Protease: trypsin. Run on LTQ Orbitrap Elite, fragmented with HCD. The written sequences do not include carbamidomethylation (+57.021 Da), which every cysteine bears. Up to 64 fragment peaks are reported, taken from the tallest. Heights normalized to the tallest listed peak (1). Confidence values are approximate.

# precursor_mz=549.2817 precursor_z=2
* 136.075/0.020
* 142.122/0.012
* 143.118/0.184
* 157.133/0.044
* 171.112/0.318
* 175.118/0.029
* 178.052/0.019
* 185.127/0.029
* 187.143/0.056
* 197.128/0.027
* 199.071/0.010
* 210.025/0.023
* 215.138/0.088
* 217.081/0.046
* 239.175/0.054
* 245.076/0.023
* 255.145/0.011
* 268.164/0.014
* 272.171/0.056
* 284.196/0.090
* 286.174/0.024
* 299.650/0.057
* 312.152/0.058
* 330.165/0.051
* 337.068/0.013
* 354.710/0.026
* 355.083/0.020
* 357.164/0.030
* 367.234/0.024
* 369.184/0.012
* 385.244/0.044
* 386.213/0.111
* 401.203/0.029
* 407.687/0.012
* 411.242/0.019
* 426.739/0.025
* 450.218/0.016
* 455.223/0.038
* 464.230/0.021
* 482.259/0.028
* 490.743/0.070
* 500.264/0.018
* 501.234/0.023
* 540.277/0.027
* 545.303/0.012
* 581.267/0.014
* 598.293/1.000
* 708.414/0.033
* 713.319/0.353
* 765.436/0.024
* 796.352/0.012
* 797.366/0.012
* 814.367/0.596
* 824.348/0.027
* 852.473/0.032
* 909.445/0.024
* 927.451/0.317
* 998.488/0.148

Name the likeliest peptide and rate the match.
VALTDPDNPR
Reliability: very high

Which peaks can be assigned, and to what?
598.293 y5
814.367 y7
713.319 y6
171.112 b2
927.451 y8
143.118 a2
998.488 y9
386.213 y3
284.196 b3
215.138 internal LT
490.743 y9-H2O++
299.650 y5++
187.143 internal LT-CO
272.171 y2
330.165 internal LTD
217.081 internal TD
385.244 b4
157.133 internal AL-CO
455.223 y8-H2O++
357.164 y6++
185.127 internal AL
401.203 internal ALTD
175.118 y1
482.259 b5-H2O
197.128 internal LT-H2O
540.277 precursor-H2O++
367.234 b4-H2O
286.174 internal ALT
909.445 y8-H2O
464.230 y8++
581.267 y5-NH3
268.164 internal ALT-H2O
796.352 y7-H2O
369.184 y3-NH3
407.687 y7++
255.145 y2-NH3
199.071 internal TD-H2O

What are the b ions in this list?
b2, b3 and b4.